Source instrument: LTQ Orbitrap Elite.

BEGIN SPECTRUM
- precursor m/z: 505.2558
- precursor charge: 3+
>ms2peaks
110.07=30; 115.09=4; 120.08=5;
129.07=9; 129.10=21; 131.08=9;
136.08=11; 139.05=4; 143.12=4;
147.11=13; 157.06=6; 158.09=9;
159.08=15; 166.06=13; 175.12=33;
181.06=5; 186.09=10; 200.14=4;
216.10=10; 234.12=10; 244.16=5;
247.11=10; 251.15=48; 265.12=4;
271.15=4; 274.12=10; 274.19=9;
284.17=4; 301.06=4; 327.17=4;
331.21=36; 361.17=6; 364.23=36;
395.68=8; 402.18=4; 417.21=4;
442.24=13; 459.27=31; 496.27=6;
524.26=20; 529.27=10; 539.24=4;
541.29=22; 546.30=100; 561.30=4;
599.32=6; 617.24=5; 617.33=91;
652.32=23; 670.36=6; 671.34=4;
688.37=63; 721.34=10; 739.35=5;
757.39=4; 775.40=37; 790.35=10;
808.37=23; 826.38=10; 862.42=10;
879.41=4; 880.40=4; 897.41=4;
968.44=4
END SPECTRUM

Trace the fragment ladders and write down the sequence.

Taking the precursor at m/z 505.2558 with its charge of 3+, we get a neutral mass of 1512.746 Da.

y ladder, starting at 19.018 for water plus a proton, read from the C-terminus:
y1 175.12: +156.10 = R
y2 274.19: +99.07 = V
y3 331.21: +57.02 = G
y4 459.27: +128.06 = Q
y5 546.30: +87.03 = S
y6 617.33: +71.03 = A
y7 688.37: +71.04 = A
y8 775.40: +87.03 = S
Going from the last y ion to the whole peptide (MH+): 738.35 = a gap that this step does not resolve

The b series is read from the N-terminus and starts from a proton (1.007):
b2 251.15: +250.14 = possibly H + L/I
b3 364.23: +113.08 = L/I
b4 524.26: +160.03 = C(+57.02)
b5 652.32: +128.06 = Q
b6 739.35: +87.03 = S
b7 826.38: +87.03 = S

What the steps support is <250.14>LC(cam)QSSAASQGVR; they leave the rest open. L = Leu or Ile.

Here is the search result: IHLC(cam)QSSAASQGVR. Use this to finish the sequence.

250.14 Da is IH, whose residues add up to 250.143.
The whole peptide comes to 1512.747 Da, against 1512.746 measured.

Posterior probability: 0.99
Interpreted peaks:
mz,ion
546.30,y(5)
617.33,y(6)
688.37,y(7)
251.15,b(2)
775.40,y(8)
331.21,y(3)
364.23,b(3)
175.12,y(1)
459.27,y(4)
110.07,immonium H
808.37,b(7)-H2O
652.32,b(5)
524.26,b(4)
159.08,int(SA)
442.24,y(4)-NH3
216.10,int(QS)
826.38,b(7)
186.09,int(QG)
274.12,int(LC(cam))
721.34,b(6)-H2O
529.27,y(5)-NH3
158.09,y(1)-NH3
274.19,y(2)
131.08,int(SA-CO)
496.27,a(4)
670.36,y(7)-H2O
599.32,y(6)-H2O
361.17,b(6)-H2O++
739.35,b(6)
402.18,int(LC(cam)Q)
879.41,b(8)-H2O
880.40,b(8)-NH3
539.24,int(HLC(cam)Q)
757.39,y(8)-H2O
671.34,y(7)-NH3